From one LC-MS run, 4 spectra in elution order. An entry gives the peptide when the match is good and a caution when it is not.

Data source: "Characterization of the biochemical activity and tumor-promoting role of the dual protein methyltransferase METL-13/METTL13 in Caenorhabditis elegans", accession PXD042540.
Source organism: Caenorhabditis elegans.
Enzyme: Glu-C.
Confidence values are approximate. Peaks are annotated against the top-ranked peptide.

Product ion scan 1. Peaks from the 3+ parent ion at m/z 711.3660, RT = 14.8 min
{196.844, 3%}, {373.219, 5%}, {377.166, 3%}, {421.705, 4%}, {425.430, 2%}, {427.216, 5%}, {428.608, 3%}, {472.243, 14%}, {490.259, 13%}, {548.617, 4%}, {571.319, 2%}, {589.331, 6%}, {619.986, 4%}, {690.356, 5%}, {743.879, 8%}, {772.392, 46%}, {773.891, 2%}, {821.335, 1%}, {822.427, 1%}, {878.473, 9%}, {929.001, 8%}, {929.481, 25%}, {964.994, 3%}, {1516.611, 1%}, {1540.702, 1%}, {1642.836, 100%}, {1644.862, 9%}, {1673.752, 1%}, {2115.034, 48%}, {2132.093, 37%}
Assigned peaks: y14²⁺ (743.879); y15²⁺ +G (772.392); y16 +V (1642.836); y17²⁺ +I (878.473); y18²⁺ +T (929.001); b5 (490.259); b6 +V (589.331); y9-H2O (929.481); b6-H2O (571.319); prec (2132.093)
Candidate: GFATIVGPNTVQAKKNDGSVE (confidence 0.90)
Formula: C92H150N26O32
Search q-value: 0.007

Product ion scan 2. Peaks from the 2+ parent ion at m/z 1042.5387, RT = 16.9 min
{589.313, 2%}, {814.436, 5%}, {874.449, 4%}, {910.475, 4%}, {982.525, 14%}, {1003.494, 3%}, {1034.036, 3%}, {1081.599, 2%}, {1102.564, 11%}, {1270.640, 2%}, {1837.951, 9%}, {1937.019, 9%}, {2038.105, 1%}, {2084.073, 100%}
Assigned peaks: y6 (589.313); y8 +PQ (814.436); y10 +PA (982.525); y11 +V (1081.599); b8 (874.449); b9 +E (1003.494); b10 +V (1102.564); b12 +PA (1270.640); b18 (1837.951); b19 +V (1937.019); b18-H2O²⁺ (910.475); prec-NH3²⁺ (1034.036); prec (2084.073)
Candidate: IETDKTSVEVPAPQAGTIVE (confidence 0.90)
Formula: C90H150N22O34
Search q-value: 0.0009

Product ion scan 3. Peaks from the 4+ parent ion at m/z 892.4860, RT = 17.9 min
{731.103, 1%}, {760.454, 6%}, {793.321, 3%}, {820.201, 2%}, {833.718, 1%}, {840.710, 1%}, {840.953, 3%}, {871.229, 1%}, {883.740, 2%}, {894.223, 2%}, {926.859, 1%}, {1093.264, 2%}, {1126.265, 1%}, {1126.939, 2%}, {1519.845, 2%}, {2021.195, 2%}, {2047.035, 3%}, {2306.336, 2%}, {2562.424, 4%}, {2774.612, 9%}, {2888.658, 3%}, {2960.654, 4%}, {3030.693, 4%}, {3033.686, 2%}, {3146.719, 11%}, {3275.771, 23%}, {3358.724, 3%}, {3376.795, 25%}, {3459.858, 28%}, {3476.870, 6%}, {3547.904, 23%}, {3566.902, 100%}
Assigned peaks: y8 (793.321); b13²⁺ (760.454); b17 (2021.195); b19³⁺ +VA (731.103); b20 +D (2306.336); b22 +QQ (2562.424); b24 +LV (2774.612); b26 +DA (2960.654); b28 +AD (3146.719); b29 +E (3275.771); b30 +T (3376.795); b30³⁺ (1126.265); b31-H2O (3459.858); prec (3566.902)
Candidate: LRTRIEPIPKTVDPKLYVADQQLVDAADETTA (confidence 0.90)
Formula: C157H260N42O52
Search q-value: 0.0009

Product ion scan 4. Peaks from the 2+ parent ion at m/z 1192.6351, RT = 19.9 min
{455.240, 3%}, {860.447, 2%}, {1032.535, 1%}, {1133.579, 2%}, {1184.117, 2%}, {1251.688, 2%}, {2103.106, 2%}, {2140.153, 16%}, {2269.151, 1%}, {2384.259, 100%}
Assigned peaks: y12 (1251.688); b8 (860.447); b10 +TA (1032.535); b11 +T (1133.579); b21 (2140.153); prec-NH3²⁺ (1184.117); prec (2384.259)
Candidate: TAADQFIITATPVVQKSSAPIPE (confidence 0.60)